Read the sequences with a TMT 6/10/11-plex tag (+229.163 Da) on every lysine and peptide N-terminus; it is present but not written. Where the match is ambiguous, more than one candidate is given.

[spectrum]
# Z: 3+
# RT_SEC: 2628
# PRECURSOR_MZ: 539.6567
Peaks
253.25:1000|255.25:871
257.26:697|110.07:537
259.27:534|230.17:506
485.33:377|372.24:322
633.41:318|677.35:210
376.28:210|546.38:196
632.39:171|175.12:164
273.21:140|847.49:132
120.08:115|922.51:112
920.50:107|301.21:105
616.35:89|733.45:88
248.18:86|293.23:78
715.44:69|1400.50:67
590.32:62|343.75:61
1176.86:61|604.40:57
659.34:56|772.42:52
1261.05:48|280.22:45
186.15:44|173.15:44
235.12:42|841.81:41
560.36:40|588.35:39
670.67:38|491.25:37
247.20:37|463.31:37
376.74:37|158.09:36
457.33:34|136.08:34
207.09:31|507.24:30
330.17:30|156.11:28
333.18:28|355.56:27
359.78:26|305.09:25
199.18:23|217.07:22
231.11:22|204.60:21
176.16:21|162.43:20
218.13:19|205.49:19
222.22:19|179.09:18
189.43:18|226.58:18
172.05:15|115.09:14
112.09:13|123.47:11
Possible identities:
* AAIFTNHSGLK | 99%
Formula: C68[13C]8H123N17[15N]2O19
Matched intensity: 39%
Backbone bonds with an ion: 9 of 10
Neutral mass: 1615.948 Da
Peak annotations: 110.07: imm(H) | 120.08: imm(F) | 230.17: tag ion | 273.21: a1 | 301.21: b1 | 372.24: b2 | 376.28: y1 | 376.74: y5-H2O^2 | 457.33: a3 | 485.33: b3 | 546.38: y3 | 604.40: a4 | 632.39: b4 | 633.41: y4 | 715.44: b5-H2O | 733.45: b5 | 847.49: b6

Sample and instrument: The sample derives from Lathyrus oleraceus subsp. oleraceus. Experimental condition: material: seed protein isolate. Digest: trypsin. Mass spectrometer: Q Exactive.